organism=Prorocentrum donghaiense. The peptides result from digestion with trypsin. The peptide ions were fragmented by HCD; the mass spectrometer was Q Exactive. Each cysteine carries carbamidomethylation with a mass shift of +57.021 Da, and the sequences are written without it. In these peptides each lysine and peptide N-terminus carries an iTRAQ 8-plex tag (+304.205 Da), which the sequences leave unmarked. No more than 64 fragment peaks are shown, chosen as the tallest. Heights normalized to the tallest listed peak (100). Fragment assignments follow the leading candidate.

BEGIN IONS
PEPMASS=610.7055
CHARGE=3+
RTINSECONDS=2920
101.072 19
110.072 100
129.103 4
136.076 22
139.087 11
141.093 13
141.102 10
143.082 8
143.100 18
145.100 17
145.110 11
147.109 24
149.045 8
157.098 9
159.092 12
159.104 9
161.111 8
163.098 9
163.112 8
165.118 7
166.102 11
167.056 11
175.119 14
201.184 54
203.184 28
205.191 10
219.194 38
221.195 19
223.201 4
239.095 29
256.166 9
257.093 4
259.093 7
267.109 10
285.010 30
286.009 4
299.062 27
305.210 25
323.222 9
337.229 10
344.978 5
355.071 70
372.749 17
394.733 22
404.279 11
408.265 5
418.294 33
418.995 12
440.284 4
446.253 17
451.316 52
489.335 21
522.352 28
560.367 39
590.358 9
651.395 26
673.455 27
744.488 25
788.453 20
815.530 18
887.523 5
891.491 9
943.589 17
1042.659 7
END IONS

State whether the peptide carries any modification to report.
No reportable modification.

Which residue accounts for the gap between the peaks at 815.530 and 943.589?
The gap equals 128.059 and corresponds to glutamine (Q), which has a residue mass of 128.059.

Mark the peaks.
451.316 y(1) +K
522.352 y(2) +A
651.395 y(3) +E
788.453 y(4) +H
394.733 y(4)++
887.523 y(5) +V
418.294 b(1) +L
489.335 b(2) +A
560.367 b(3) +A
673.455 b(4) +L
744.488 b(5) +A
815.530 b(6) +A
943.589 b(7) +Q
1042.659 b(8) +V
590.358 b(9)++ +H
256.166 internal-AAL
101.072 Q immonium
110.072 H immonium
305.210 tag ion

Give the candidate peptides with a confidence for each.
{"LAALAAQVHEAK": "very strong"}

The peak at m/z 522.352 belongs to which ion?
m/z 522.352 is y(2): the last 2 residues (AK), charge 1+.

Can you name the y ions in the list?
y1, y2, y3, y4 and y5.

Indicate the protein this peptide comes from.
Cilia- and flagella-associated protein 206 (PCOR1329_LOCUS70294, A0ABN9WWD7, Prorocentrum cordatum), residues 399 to 410 (not unique: other genes encoding it, 1).

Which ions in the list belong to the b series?
b1, b2, b3, b4, b5, b6, b7, b8 and b9.